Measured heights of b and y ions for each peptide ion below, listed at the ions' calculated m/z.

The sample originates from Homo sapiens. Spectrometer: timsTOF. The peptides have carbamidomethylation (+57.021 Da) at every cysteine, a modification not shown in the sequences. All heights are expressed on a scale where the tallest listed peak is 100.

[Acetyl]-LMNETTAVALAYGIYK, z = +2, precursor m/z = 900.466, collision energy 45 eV
287.142 : 82 "b2"
310.176 : 45 "y2"
401.185 : 44 "b3"
423.260 : 37 "y3"
480.282 : 75 "y4"
530.228 : 38 "b4"
631.276 : 28 "b5"
643.345 : 69 "y5"
714.382 : 100 "y6"
803.360 : 56 "b7"
827.466 : 50 "y7"
898.503 : 41 "y8"
902.429 : 32 "b8"
973.466 : 36 "b9"
997.572 : 50 "y9"
1068.609 : 22 "y10"
1169.656 : 24 "y11"
1270.704 : 23 "y12"
1399.747 : 39 "y13"
1513.790 : 19 "y14"

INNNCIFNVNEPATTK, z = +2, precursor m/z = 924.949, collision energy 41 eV
456.220 : 37 "b4"
517.298 : 100 "y5"
646.341 : 25 "y6"
729.335 : 15 "b6"
760.384 : 41 "y7"
859.452 : 28 "y8"
876.403 : 27 "b7"
973.495 : 39 "y9"
990.446 : 32 "b8"
1089.515 : 15 "b9"
1120.563 : 9 "y10"
1233.647 : 17 "y11"
1332.600 : 23 "b11"
1393.678 : 22 "y12"

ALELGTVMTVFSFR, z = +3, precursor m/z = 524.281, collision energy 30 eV
314.171 : 69 "b3"
409.219 : 55 "y3"
484.277 : 100 "b5"
556.288 : 71 "y4"
585.324 : 60 "b6"
655.356 : 55 "y5"
756.404 : 26 "y6"
815.433 : 90 "b8"
887.444 : 30 "y7"

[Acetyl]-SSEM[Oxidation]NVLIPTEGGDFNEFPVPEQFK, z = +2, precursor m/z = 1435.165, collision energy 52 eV
422.240 : 40 "y3"
607.203 : 34 "b5"
648.335 : 60 "y5"
706.271 : 28 "b6"
819.355 : 100 "b7"
844.456 : 41 "y7"
932.439 : 85 "b8"
991.525 : 26 "y8"
1381.679 : 26 "y11"

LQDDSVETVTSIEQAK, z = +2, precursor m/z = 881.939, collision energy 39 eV
242.150 : 40 "b2"
357.177 : 53 "b3"
472.204 : 76 "b4"
475.251 : 100 "y4"
559.236 : 92 "b5"
588.335 : 84 "y5"
658.304 : 42 "b6"
675.367 : 94 "y6"
776.415 : 59 "y7"
787.347 : 56 "b7"
875.483 : 60 "y8"
888.395 : 45 "b8"
976.531 : 51 "y9"
987.463 : 54 "b9"
1105.573 : 74 "y10"
1175.543 : 84 "b11"
1204.642 : 25 "y11"
1406.701 : 35 "y13"
1521.728 : 35 "y14"

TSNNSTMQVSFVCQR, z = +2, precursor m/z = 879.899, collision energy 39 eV
303.130 : 48 "b3"
303.178 : 50 "y2"
417.173 : 41 "b4"
463.208 : 100 "y3"
504.205 : 66 "b5"
562.277 : 94 "y4"
605.253 : 26 "b6"
709.345 : 24 "y5"
736.293 : 24 "b7"
796.377 : 91 "y6"
864.352 : 39 "b8"
895.445 : 46 "y7"
963.420 : 16 "b9"
1023.504 : 22 "y8"
1050.452 : 21 "b10"
1154.545 : 33 "y9"
1255.592 : 35 "y10"
1296.589 : 22 "b12"
1342.624 : 41 "y11"
1456.667 : 34 "y12"
1584.678 : 19 "b14"

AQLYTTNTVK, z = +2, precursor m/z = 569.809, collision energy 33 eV
313.187 : 50 "b3"
347.229 : 76 "y3"
461.272 : 39 "y4"
476.250 : 70 "b4"
562.320 : 65 "y5"
663.367 : 100 "y6"
826.430 : 69 "y7"
939.515 : 66 "y8"

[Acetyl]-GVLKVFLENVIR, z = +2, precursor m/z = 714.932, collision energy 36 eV
288.203 : 25 "y2"
312.192 : 15 "b3"
387.271 : 17 "y3"
440.287 : 41 "b4"
501.314 : 25 "y4"
539.355 : 17 "b5"
630.357 : 40 "y5"
686.424 : 18 "b6"
743.441 : 36 "y6"
799.508 : 18 "b7"
890.509 : 100 "y7"
928.550 : 9 "b8"
989.578 : 66 "y8"
1141.662 : 11 "b10"

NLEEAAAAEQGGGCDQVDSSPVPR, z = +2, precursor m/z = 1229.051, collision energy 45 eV
272.172 : 63 "y2"
371.240 : 50 "y3"
468.293 : 100 "y4"
555.325 : 66 "y5"
557.257 : 37 "b5"
628.294 : 35 "b6"
642.357 : 56 "y6"
699.331 : 69 "b7"
757.384 : 35 "y7"
770.368 : 32 "b8"
899.411 : 86 "b9"
984.511 : 52 "y9"
1027.469 : 26 "b10"
1084.491 : 33 "b11"
1198.533 : 45 "b13"
1259.568 : 19 "y11"
1373.611 : 35 "y13"
1430.633 : 31 "y14"
1601.650 : 20 "b16"